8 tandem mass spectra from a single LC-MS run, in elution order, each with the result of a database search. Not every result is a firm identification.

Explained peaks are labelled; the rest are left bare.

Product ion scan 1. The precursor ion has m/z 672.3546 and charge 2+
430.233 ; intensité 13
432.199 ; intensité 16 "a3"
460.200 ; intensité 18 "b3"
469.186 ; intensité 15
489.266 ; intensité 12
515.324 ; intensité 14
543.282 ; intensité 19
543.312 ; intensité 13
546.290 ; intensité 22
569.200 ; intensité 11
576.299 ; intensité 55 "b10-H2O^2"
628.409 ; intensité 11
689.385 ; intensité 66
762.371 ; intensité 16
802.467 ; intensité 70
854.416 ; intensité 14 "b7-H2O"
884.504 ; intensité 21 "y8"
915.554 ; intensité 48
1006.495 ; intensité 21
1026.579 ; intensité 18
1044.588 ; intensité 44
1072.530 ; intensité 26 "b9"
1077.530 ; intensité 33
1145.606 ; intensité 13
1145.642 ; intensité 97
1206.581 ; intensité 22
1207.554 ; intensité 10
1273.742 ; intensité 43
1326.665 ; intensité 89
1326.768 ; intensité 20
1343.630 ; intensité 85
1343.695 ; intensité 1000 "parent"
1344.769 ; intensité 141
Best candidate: RC(+71.04)EPIAMTVPR, low, 60% or other, low, 40%

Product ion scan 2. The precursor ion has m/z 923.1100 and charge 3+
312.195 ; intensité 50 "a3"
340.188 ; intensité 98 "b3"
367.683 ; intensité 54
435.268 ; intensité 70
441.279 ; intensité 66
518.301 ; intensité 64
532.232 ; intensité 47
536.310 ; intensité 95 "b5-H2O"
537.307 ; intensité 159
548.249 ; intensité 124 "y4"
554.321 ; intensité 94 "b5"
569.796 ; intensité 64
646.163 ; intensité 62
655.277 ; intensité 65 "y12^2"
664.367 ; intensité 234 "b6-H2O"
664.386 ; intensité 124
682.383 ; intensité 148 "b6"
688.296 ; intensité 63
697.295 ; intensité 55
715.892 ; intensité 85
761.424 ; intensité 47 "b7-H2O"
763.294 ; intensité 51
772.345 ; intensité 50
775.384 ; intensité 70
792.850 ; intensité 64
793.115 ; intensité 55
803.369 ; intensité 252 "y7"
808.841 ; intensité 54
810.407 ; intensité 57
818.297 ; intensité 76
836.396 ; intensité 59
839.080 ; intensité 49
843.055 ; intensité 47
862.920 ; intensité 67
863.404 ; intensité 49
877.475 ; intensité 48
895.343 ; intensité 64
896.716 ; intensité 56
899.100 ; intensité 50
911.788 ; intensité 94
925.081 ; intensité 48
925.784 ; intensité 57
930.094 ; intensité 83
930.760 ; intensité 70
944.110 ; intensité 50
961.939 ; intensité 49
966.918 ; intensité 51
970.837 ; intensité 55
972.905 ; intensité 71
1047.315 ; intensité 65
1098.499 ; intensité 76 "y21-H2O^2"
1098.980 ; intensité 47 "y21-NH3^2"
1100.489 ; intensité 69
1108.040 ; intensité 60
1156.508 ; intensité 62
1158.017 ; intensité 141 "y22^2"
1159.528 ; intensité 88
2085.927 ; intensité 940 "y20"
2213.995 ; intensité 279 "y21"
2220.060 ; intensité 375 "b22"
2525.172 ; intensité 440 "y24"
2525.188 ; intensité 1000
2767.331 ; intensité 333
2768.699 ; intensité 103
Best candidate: ELPLTQPPSAHSSITSGSC(+71.04)PGTPEM(+15.99)R, high, 90%

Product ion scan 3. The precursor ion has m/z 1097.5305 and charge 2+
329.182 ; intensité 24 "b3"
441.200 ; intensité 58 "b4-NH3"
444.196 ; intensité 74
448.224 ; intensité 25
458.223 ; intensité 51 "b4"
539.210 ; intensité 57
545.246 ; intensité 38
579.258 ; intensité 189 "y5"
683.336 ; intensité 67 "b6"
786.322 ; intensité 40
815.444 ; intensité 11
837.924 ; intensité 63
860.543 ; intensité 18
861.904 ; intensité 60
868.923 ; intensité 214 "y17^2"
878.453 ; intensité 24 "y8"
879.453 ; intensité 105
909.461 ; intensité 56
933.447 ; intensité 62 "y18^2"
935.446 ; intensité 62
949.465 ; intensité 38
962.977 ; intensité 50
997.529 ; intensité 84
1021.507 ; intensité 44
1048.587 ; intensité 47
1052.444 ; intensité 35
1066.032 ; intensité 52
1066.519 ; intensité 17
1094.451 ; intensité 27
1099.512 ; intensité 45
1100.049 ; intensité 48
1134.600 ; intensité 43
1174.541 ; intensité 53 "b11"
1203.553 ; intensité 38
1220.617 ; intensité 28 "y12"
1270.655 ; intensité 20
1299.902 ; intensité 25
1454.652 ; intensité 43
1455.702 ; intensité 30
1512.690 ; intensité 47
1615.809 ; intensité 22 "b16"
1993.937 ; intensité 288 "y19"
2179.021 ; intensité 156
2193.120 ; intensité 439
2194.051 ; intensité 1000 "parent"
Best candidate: TVQEPQGSM(+15.99)SIAASLVSEDTK, high, 90%

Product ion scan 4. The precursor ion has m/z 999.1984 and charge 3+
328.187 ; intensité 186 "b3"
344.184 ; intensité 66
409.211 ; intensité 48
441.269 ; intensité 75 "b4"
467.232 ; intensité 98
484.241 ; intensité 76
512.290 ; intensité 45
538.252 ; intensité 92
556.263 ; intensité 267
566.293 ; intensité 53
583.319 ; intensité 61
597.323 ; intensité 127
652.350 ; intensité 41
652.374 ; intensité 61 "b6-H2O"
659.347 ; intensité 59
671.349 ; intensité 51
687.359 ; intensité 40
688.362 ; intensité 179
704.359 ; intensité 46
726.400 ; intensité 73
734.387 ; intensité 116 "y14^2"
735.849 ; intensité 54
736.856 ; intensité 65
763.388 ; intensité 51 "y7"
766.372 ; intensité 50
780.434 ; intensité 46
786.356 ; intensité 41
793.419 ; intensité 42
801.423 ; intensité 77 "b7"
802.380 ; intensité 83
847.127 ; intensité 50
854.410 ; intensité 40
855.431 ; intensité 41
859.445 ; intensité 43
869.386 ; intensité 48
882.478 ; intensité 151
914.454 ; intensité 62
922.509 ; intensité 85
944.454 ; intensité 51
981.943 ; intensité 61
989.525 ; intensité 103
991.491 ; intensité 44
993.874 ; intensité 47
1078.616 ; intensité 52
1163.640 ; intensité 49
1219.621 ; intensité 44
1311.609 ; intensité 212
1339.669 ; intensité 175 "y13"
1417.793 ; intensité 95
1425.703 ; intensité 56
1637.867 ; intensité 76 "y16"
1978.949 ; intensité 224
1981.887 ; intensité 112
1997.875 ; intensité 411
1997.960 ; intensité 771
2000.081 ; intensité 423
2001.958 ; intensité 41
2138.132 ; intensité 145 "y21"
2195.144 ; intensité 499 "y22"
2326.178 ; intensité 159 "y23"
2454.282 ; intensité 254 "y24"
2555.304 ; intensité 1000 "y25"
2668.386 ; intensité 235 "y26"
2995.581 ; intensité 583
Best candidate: DVLITQMGTAQSIGLKPGPVPEPGAEPHR, high, 90%

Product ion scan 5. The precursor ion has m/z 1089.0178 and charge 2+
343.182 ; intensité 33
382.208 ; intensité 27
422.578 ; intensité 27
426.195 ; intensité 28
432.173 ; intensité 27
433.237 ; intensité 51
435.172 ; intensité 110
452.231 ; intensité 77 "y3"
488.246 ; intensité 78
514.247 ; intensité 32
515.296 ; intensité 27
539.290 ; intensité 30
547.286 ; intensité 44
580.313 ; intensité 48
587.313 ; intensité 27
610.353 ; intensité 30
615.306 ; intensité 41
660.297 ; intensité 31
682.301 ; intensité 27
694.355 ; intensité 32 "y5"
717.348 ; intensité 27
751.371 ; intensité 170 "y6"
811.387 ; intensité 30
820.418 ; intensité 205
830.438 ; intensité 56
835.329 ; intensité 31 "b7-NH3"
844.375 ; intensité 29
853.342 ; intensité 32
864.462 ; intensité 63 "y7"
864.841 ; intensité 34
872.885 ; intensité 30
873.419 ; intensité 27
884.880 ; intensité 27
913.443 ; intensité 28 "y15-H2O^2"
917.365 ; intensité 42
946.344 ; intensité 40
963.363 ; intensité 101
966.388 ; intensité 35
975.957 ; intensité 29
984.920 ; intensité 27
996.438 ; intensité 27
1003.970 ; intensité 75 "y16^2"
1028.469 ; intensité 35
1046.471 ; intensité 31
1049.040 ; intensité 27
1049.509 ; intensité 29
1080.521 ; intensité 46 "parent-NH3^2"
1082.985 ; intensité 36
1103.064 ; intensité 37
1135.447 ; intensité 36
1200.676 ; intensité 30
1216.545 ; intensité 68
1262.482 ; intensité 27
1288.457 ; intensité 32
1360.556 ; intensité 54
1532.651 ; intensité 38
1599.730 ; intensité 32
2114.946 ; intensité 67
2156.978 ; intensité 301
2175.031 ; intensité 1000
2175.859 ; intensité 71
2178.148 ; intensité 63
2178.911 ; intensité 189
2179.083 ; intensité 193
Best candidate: AVYTC(+71.04)NEGYQLLGEINYR, high, 90%

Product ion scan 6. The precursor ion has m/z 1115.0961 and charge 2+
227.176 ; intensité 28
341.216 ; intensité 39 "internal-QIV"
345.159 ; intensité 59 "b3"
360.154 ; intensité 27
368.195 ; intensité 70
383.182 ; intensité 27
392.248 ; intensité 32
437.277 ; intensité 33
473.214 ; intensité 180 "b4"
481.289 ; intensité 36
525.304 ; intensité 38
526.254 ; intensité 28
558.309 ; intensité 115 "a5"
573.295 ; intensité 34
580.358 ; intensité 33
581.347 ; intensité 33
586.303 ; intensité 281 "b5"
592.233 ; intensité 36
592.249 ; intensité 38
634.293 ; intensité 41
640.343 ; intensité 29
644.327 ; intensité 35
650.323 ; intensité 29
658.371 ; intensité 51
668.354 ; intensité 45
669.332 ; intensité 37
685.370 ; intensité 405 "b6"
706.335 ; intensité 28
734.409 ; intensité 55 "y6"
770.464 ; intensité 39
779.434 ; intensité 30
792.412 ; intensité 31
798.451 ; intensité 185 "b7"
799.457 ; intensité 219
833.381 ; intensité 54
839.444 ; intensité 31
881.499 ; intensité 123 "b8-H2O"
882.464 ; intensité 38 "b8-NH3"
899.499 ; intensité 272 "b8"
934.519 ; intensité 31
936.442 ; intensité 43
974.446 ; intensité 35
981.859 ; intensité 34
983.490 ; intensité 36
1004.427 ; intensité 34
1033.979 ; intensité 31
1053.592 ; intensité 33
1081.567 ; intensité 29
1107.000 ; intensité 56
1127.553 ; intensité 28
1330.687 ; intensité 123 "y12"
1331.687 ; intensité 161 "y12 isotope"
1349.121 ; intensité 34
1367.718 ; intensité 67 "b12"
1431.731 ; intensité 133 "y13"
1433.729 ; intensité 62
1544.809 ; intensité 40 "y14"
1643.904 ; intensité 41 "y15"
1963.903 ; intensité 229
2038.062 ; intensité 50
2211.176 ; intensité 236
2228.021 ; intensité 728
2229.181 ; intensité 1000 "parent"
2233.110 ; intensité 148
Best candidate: LGC(+71.04)QIVLTPELEGAEFTLPK, high, 90%

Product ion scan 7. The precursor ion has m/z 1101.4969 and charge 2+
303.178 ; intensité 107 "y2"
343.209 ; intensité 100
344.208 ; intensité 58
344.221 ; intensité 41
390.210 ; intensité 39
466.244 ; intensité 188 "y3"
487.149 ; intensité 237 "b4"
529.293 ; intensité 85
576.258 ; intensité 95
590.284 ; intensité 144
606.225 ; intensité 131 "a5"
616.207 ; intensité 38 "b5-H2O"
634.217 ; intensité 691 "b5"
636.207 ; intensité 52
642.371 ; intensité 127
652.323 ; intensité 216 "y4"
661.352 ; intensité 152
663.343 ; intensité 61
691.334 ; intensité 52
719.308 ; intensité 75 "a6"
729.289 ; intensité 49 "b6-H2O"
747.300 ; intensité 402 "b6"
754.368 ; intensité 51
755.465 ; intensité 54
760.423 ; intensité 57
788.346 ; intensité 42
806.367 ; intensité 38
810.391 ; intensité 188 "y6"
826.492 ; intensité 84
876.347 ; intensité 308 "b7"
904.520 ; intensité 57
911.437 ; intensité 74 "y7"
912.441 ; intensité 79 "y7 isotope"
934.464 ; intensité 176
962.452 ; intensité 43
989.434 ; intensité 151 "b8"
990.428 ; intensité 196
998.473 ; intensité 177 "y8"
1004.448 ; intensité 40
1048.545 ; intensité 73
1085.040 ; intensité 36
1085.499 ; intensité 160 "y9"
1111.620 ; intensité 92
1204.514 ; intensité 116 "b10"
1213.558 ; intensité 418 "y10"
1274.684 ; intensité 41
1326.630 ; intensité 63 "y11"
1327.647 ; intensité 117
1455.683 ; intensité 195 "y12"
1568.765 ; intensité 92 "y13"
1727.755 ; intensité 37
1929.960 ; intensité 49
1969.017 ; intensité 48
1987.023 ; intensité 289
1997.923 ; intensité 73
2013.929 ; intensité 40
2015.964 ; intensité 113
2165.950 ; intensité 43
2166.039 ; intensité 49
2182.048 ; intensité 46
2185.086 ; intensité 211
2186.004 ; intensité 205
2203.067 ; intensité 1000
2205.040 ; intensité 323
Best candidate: (-17.03)-QMDEFIEIQSSTGTWYQR, very high, 99%
Further peaks fit a co-eluting peptide: STSQGFC(+71.04)FNILC(+71.04)VGETGIGK (2+), giving 661.352 = y7 | 760.423 = y8 | 934.464 = y9 | 1274.684 = y12

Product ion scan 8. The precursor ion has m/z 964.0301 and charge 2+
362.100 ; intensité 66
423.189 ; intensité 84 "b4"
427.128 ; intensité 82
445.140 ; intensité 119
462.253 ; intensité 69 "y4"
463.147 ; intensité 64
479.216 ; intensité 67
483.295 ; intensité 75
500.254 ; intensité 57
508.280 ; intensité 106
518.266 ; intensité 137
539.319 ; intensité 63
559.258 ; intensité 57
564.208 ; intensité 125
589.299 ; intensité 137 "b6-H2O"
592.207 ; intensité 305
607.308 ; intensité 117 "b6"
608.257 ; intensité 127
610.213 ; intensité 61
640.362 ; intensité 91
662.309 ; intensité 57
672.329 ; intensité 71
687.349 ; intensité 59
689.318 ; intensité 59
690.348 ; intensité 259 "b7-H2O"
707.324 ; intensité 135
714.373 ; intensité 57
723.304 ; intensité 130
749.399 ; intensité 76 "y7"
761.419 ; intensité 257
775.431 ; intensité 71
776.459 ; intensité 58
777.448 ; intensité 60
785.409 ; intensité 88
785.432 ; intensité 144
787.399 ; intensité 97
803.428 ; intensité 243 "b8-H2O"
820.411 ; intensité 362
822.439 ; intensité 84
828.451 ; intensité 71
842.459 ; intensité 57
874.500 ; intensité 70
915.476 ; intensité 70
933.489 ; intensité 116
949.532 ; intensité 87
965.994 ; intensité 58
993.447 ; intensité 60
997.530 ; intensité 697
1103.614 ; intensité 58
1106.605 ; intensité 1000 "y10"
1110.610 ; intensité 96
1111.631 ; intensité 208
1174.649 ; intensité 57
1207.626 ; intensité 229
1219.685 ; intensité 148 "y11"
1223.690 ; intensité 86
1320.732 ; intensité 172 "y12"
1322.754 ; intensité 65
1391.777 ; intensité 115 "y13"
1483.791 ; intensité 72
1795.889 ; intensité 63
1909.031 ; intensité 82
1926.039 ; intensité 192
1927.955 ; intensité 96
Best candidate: TYASLATLPFLSTVVTDK, high, 90%

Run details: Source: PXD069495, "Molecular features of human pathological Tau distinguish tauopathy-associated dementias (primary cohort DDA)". The sample derives from Homo sapiens. The sample: material: cerebral cortex; clinical group: chronic traumatic encephalopathy; extract: sarkosyl-insoluble fraction. Proteins were proteolysed with trypsin. Run on timsTOF Pro.